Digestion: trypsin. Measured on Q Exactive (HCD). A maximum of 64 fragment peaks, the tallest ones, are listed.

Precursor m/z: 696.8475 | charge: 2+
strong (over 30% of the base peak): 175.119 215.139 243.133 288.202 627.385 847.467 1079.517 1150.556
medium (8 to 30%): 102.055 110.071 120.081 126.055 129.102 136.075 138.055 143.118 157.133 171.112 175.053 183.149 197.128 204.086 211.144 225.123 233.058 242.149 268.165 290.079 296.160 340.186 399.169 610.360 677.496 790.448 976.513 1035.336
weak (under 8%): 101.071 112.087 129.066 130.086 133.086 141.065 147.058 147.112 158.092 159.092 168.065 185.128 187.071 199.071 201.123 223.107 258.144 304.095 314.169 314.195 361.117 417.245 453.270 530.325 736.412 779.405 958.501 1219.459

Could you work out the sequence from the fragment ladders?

Neutral precursor mass: 1391.680 Da, from m/z 696.8475 at charge 2+.

y ladder (C-terminus first), start = water + proton (19.018):
y1 175.119: +156.101 = R
y2 288.202: +113.083 = L/I
y3 417.245: +129.043 = E
y4 530.325: +113.080 = L/I
y5 627.385: +97.060 = P
y6 790.448: +163.063 = Y
y7 847.467: +57.019 = G
y8 976.513: +129.046 = E
y9 1079.517: +103.004 = C
y10 1150.556: +71.039 = A
Gap between the last y ion and the whole peptide (MH+): 242.13 = a gap that could be E + L/I, or K + N

We read the b series from the N-terminus, starting from a proton (1.007):
b2 243.133: +242.126 = a gap that could be E + L/I, or K + N
b3 314.169: +71.036 = A

What the steps support is {242.126}ACEGYPLELR; they leave the rest open. Any L could be I.

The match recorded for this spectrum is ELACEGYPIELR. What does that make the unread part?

The gap of 242.126 is EL, calculated 242.127.
Peptide mass: 1391.676 Da (calculated).

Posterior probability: 99%
Fragment annotation: 215.139 -> a2+, 627.385 -> y5+, 847.467 -> y7+, 288.202 -> y2+, 1150.556 -> y10+, 243.133 -> b2+, 1079.517 -> y9+, 175.119 -> y1+, 175.053 -> internal AC, 136.075 -> immonium Y, 976.513 -> y8+, 290.079 -> internal CEG, 296.160 -> b3-H2O+, 225.123 -> b2-H2O+, 790.448 -> y6+, 183.149 -> internal PI-CO, 399.169 -> b4-H2O+, 340.186 -> internal PIE, 102.055 -> a1+, 233.058 -> internal CE, 157.133 -> internal LA-CO, 610.360 -> y5-NH3+, 211.144 -> internal PI, 147.058 -> internal AC-CO, 417.245 -> y3+, 158.092 -> y1-NH3+, 361.117 -> internal ACEG, 304.095 -> internal ACE, 185.128 -> internal LA, 958.501 -> y8-H2O+, 530.325 -> y4+, 453.270 -> internal PIEL, 187.071 -> internal EG, 314.169 -> b3+, 112.087 -> immonium R-NH3